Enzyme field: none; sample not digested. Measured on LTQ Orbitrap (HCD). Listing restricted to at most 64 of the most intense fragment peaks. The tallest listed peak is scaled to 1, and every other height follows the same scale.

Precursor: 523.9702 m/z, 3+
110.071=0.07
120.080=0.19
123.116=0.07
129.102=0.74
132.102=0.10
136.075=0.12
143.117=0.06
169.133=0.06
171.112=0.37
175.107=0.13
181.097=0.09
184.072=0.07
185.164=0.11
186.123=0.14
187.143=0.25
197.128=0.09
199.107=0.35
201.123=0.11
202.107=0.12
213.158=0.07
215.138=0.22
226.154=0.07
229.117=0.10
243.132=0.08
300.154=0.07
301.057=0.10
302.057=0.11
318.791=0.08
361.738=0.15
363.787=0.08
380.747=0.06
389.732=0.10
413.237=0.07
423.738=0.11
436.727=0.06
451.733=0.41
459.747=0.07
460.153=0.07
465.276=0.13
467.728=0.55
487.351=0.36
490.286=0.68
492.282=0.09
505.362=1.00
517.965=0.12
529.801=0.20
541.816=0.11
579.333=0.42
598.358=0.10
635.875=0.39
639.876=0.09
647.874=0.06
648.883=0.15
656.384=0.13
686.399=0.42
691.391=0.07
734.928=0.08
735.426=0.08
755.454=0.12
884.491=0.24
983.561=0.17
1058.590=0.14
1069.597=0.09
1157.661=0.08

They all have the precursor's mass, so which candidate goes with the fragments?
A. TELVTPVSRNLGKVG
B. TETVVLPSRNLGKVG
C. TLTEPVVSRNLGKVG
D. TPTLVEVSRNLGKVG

D.

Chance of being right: 0.99
Fragment assignments: {"a2": 171.112, "y2": 175.107, "b2-H2O": 181.097, "b2": 199.107, "b3": 300.154, "b4": 413.237, "y9++": 465.276, "y14+++": 490.286, "b9++": 492.282, "precursor-H2O+++": 517.965, "y10++": 529.801, "y11++": 579.333, "y12++": 635.875, "y13++": 686.399, "y14++": 734.928, "y14++ isotope": 735.426, "y10": 1058.590, "y11": 1157.661}